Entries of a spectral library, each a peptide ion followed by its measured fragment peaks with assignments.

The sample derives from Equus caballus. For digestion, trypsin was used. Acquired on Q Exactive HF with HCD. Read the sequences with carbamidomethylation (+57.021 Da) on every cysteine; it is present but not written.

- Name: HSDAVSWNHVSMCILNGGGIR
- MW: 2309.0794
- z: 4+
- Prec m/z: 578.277
# m/z|Intensität|Zuordnung
159.091|0.02|immonium W
172.071|0.02|internal NG
175.120|0.11|y1
199.181|0.03|internal IL-CO
200.140|0.02|
217.134|0.11|
225.098|0.10|b2
227.177|0.02|internal IL
228.138|0.03|
228.168|0.21|
246.128|0.02|
249.160|0.04|
257.161|0.03|
270.133|0.04|
271.177|0.02|y2-NH3
277.159|0.02|
286.116|0.02|internal NGGG
340.125|0.03|b3
345.225|0.05|y3
354.177|0.02|
379.111|0.02|internal SMC
382.173|0.02|
385.223|0.02|y4-NH3
402.246|0.08|y4
411.161|0.08|b4
435.196|0.02|
442.240|0.03|y5-NH3
459.268|0.43|y5
477.272|0.02|
482.235|0.02|a5
485.245|0.02|
503.726|0.05|
508.725|0.02|b9-H2O++
509.217|0.02|b9-NH3++
510.229|0.11|b5
511.239|0.02|
511.696|0.05|
517.725|0.26|b9++
526.208|0.02|
533.208|0.02|
538.273|0.05|
539.267|0.03|
553.265|0.04|
555.305|0.02|
556.285|0.26|y6-NH3
558.269|0.02|
558.761|0.02|
567.260|0.25|b10++
573.311|1.00|y6
584.277|0.07|
585.289|0.02|
592.766|0.03|
593.261|0.04|
597.264|0.03|b6
601.771|0.25|b11-H2O++
610.336|0.02|
610.776|0.39|b11++
624.287|0.03|
653.295|0.04|
658.286|0.02|
662.297|0.07|
667.290|0.27|b12-H2O++
668.283|0.07|
669.369|0.19|y7-NH3
676.297|0.20|b12++
684.813|0.12|
686.397|0.30|y7
697.365|0.04|
700.372|0.02|
701.806|0.04|
702.303|0.06|
710.807|0.31|
725.335|0.02|
728.359|0.02|
733.312|0.03|
733.807|0.03|
738.793|0.02|
742.313|0.20|
747.305|0.06|b13-H2O++
747.801|0.07|b13-NH3++
756.312|0.42|b13++
756.480|0.02|
767.346|0.06|
782.464|0.03|
798.856|0.05|
809.878|0.03|
812.853|0.06|b14++
813.867|0.03|
869.393|0.03|b15++
879.386|0.02|
897.383|0.10|b8
911.384|0.02|
928.483|0.02|
969.481|0.04|
996.470|0.02|
1002.387|0.02|
1034.447|0.04|b9
1116.514|0.02|
1133.518|0.04|b10
1374.573|0.02|
$$$$
Estimated probability: 99%

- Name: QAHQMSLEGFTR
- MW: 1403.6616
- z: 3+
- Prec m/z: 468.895
# m/z|Intensität|Zuordnung
147.113|0.07|
157.133|0.04|
158.092|0.03|y1-NH3
171.150|0.03|
173.129|0.04|internal SL-CO
175.119|0.23|y1
177.103|0.04|
181.098|0.03|
201.124|0.06|internal SL
207.113|0.03|
215.138|0.04|internal LE-CO
224.109|0.07|b4-H2O++
228.177|0.31|
233.113|0.05|b4++
241.443|0.03|
243.133|0.05|internal LE
251.152|0.04|
252.122|0.11|
259.140|0.07|y2-NH3
260.634|0.04|
266.126|0.07|internal HQ
276.167|0.15|y2
278.151|0.04|
284.635|0.04|
289.629|0.05|b5-H2O++
296.218|0.03|
298.631|0.03|b5++
299.139|0.07|
310.635|0.04|
315.629|0.04|
319.151|0.08|b3-H2O
319.639|0.04|
320.136|0.07|b3-NH3
324.140|0.08|
324.635|0.14|
333.143|0.21|b6-H2O++
337.163|0.15|b3
342.155|0.03|b6++
367.176|0.07|
369.698|0.04|
377.204|0.04|
381.689|0.04|
423.235|0.12|y3
425.088|0.07|
443.929|0.03|
445.216|0.03|
447.211|0.05|b4-H2O
448.193|0.19|b4-NH3
459.739|0.05|
460.235|0.03|
460.731|0.05|
465.221|0.13|b4
466.187|0.03|
480.257|1.00|y4
485.254|0.03|
538.233|0.03|
540.283|0.03|
579.239|0.10|b5-NH3
591.289|0.26|y5-H2O
609.299|0.86|y5
610.295|0.16|
647.277|0.08|
648.256|0.19|
665.281|0.20|b6-H2O
666.274|0.19|b6-NH3
667.289|0.05|
683.292|0.15|b6
686.409|0.04|
722.386|0.18|y6
738.378|0.06|
761.347|0.05|
773.405|0.04|
778.374|0.06|b7-H2O
796.373|0.06|b7
809.414|0.12|y7
940.460|0.04|y8
1013.907|0.03|
$$$$
Estimated probability: 99%

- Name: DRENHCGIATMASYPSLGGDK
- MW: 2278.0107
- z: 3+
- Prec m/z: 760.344
# m/z|Intensität|Zuordnung
173.127|0.05|internal SL-CO
183.112|0.10|internal SL-H2O
201.123|0.25|internal SL
211.106|0.06|
213.032|0.08|
220.076|0.10|
223.154|0.05|
228.168|0.20|
229.116|0.07|
245.075|0.05|
248.070|0.21|
265.117|0.08|
275.207|0.05|
286.102|0.07|
293.112|0.05|
304.129|0.05|internal ATM
312.644|0.05|
319.158|0.05|y3
326.133|0.05|
326.641|0.05|b5++
332.122|0.08|
335.154|0.05|
352.093|0.07|
357.248|0.12|
376.183|0.14|y4
377.110|0.07|
381.212|0.09|
389.665|0.13|
392.660|0.14|
406.660|0.15|b6++
408.135|0.07|
423.133|0.13|
435.170|0.68|b7++
436.166|0.05|
469.200|0.05|
476.236|0.10|
477.714|0.76|
489.264|0.08|y5
491.712|0.53|b8++
494.167|0.11|
515.220|0.05|b4
519.172|0.05|
527.232|0.53|b9++
528.321|0.10|
555.742|0.13|
563.752|0.06|
568.749|0.85|b10-H2O++
576.293|0.07|y6
577.754|0.38|b10++
594.845|0.15|
597.280|0.05|
613.273|0.06|
620.271|0.05|
621.269|0.06|
629.270|0.06|
634.268|0.18|b5-H2O
643.272|0.15|b11++
652.280|0.19|b5
655.340|0.07|y7-H2O
673.351|0.92|y7
678.791|0.21|b12++
691.379|0.19|
704.325|0.07|
713.305|0.24|b13-H2O++
722.307|0.13|b13++
722.797|0.05|
750.372|0.06|
754.338|0.12|precursor-H2O+++
785.875|0.17|
794.829|0.05|b14-H2O++
804.450|0.06|
836.413|0.20|y8
837.406|0.07|
841.384|0.08|
850.401|0.17|
851.387|0.09|
864.425|0.09|
869.326|0.07|b7
875.472|0.06|
919.480|0.06|
923.445|0.42|y9
934.424|0.06|
951.458|0.44|
953.448|0.07|
982.406|0.08|b8
988.550|0.05|
994.485|0.56|y10
1033.523|0.07|
1050.526|0.14|
1051.511|0.07|
1053.463|0.09|b9
1054.431|0.07|
1090.449|1.00|
1125.526|0.21|y11
1177.579|0.11|
1226.569|0.31|y12
1278.616|0.05|
1279.595|0.06|y13-H2O
1292.612|0.26|
1297.619|0.20|y13
$$$$
Estimated probability: 99%

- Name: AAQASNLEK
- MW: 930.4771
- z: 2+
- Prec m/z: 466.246
# m/z|Intensität|Zuordnung
101.071|0.56|immonium Q
102.055|0.06|immonium E
110.071|0.14|
115.087|0.51|a2
129.102|0.22|y1-H2O
130.086|0.10|y1-NH3
136.076|0.24|
143.081|0.49|b2
143.119|0.09|
147.113|0.30|y1
155.081|0.06|
158.093|0.05|
159.092|0.05|
159.712|0.05|
175.119|0.33|
179.092|0.06|
183.076|0.15|
195.087|0.08|
197.104|0.17|
200.103|0.21|internal AQ
202.083|0.08|internal SN
208.072|0.16|
225.098|0.60|
226.082|0.08|
228.144|0.10|
228.176|1.00|
258.146|0.12|y2-H2O
271.140|0.17|b3
273.122|0.08|internal ASN
276.156|0.14|y2
339.131|0.06|
341.191|0.05|
358.211|0.06|
384.154|0.08|
386.203|0.87|y7-H2O++
389.243|0.13|y3
395.207|0.08|y7++
405.183|0.09|
417.219|0.11|
422.700|0.26|
423.711|0.12|
429.867|0.06|
439.220|0.08|
457.239|0.09|precursor-H2O++
457.700|0.05|
460.247|0.07|
471.268|0.06|
496.252|0.06|
497.234|0.16|
503.277|0.11|y4
531.290|0.12|
545.281|0.07|
579.275|0.24|
590.318|0.51|y5
618.326|0.11|
625.296|0.06|
661.351|0.94|y6
689.338|0.12|
690.307|0.19|
707.331|0.69|
760.417|0.07|
772.383|0.49|y7-NH3
779.353|0.07|
789.407|0.39|y7
$$$$
Estimated probability: 99%

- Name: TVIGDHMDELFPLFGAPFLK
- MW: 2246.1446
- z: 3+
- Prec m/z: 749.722
# m/z|Intensität|Zuordnung
159.093|0.08|
173.128|0.10|a2
183.149|0.23|internal PL-CO
189.538|0.03|
201.124|0.04|b2
211.145|0.15|internal PL
217.134|0.13|internal FP-CO
228.168|1.00|
245.129|0.10|internal FP
260.196|0.04|y2
358.214|0.08|internal LFP
373.183|0.03|
375.153|0.03|
394.372|0.03|
397.785|0.03|
486.275|0.05|internal PLFGA
489.206|0.03|
495.295|0.14|y9++
504.318|0.25|y4
575.356|0.05|y5
623.313|0.03|b6
632.377|0.22|y6
633.371|0.08|
730.397|0.04|
754.362|0.05|b7
779.447|0.41|y7
797.381|0.03|
798.311|0.08|
866.349|0.06|
869.380|0.04|b8
892.537|0.15|y8
893.517|0.06|
911.392|0.06|
945.417|0.03|
967.416|0.03|
970.430|0.04|a9
989.582|0.33|y9
998.421|0.24|b9
1083.517|0.07|a10
1111.513|0.35|b10
1136.669|0.03|
1153.500|0.04|
1230.579|0.06|a11
1258.579|0.19|b11
$$$$
Estimated probability: 99%